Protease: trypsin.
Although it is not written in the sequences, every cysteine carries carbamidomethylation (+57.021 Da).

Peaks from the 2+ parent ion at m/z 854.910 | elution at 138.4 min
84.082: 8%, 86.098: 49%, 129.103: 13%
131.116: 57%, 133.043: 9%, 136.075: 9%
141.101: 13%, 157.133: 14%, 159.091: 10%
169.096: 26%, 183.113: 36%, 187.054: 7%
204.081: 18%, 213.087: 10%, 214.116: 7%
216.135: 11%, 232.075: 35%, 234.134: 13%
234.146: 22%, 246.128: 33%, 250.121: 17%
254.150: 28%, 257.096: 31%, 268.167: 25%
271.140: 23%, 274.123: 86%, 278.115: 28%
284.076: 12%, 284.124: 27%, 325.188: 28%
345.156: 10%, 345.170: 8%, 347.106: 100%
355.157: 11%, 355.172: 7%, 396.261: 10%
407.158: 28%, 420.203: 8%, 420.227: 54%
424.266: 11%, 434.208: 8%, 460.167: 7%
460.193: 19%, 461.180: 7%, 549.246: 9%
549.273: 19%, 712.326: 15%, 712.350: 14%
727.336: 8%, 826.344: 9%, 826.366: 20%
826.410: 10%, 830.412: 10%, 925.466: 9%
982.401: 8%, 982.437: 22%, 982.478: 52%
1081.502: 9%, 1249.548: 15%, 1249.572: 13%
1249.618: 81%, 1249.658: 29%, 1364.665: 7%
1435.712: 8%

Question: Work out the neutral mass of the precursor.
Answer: In daltons, 1707.805, from (m/z − 1.00728) × 2.

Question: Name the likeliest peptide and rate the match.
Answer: LCADPAVGVNYEWSK - high, 99%

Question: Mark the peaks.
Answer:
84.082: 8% [imm K-NH3], 86.098: 49% [imm L/I], 129.103: 13% [y1-H2O]
131.116: 57% [unassigned], 133.043: 9% [imm C(cam)], 136.075: 9% [imm Y]
141.101: 13% [unassigned], 157.133: 14% [unassigned], 159.091: 10% [imm W]
169.096: 26% [unassigned], 183.113: 36% [unassigned], 187.054: 7% [unassigned]
204.081: 18% [unassigned], 213.087: 10% [unassigned], 214.116: 7% [unassigned]
216.135: 11% [y2-H2O], 232.075: 35% [unassigned], 234.134: 13% [unassigned]
234.146: 22% [y2], 246.128: 33% [a2], 250.121: 17% [unassigned]
254.150: 28% [unassigned], 257.096: 31% [unassigned], 268.167: 25% [int PAV]
271.140: 23% [int GVN], 274.123: 86% [b2], 278.115: 28% [unassigned]
284.076: 12% [unassigned], 284.124: 27% [int ADP], 325.188: 28% [int PAVG]
345.156: 10% [b3], 345.170: 8% [unassigned], 347.106: 100% [int CAD]
355.157: 11% [int ADPA], 355.172: 7% [unassigned], 396.261: 10% [unassigned]
407.158: 28% [int NYE], 420.203: 8% [unassigned], 420.227: 54% [y3]
424.266: 11% [unassigned], 434.208: 8% [int GVNY], 460.167: 7% [unassigned]
460.193: 19% [b4], 461.180: 7% [unassigned], 549.246: 9% [unassigned]
549.273: 19% [y4], 712.326: 15% [y5], 712.350: 14% [unassigned]
727.336: 8% [b7], 826.344: 9% [unassigned], 826.366: 20% [y6]
826.410: 10% [unassigned], 830.412: 10% [unassigned], 925.466: 9% [y7]
982.401: 8% [unassigned], 982.437: 22% [unassigned], 982.478: 52% [y8]
1081.502: 9% [y9], 1249.548: 15% [unassigned], 1249.572: 13% [unassigned]
1249.618: 81% [y11], 1249.658: 29% [unassigned], 1364.665: 7% [y12]
1435.712: 8% [y13]

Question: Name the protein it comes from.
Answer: Albumin B (alb-b, P14872), residues 100 to 114; it is shared, with other genes numbering 2.

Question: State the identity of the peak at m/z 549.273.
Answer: m/z: 549.273 | Ion: y4 | Description: the last 4 residues (EWSK), charge 1+

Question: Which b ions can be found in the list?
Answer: b2, b3, b4 and b7.